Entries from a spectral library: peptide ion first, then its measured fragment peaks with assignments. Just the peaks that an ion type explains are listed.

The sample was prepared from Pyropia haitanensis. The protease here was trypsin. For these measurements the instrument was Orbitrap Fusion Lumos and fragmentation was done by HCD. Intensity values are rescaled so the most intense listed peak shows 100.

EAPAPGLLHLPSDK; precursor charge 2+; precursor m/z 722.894
147.113	6 <y_1>
173.092	15 <a_2>
183.076	4 <b_2-H2O>
201.086	10 <b_2>
262.144	4 <y_2>
268.168	8 <int. PGL>
280.130	22 <b_3-H2O>
298.139	11 <b_3>
349.173	7 <y_3>
351.170	5 <b_4-H2O>
369.177	5 <b_4>
446.227	51 <y_4>
518.311	15 <int. PGLLH>
538.812	100 <y_10²⁺>
559.315	14 <y_5>
622.856	24 <y_12²⁺>
631.394	43 <int. PGLLHL>
696.371	23 <y_6>
809.454	14 <y_7>
979.561	15 <y_9>
1076.620	95 <y_10>
1147.660	12 <y_11>
1244.707	14 <y_12>
Certainty: 99%

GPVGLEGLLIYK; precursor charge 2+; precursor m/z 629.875
127.086	66 <a_2>
129.101	19 <y_1-H2O>
136.075	25 <Y immonium>
147.113	22 <y_1>
155.081	98 <b_2>
254.150	27 <b_3>
310.177	43 <y_2>
311.175	25 <b_4>
423.259	14 <y_3>
424.261	17 <b_5>
536.345	12 <y_4>
706.460	31 <y_6>
835.491	39 <y_7>
836.483	23 <b_9>
948.579	20 <y_8>
949.566	15 <b_10>
1005.601	100 <y_9>
1104.671	27 <y_10>
Certainty: 99%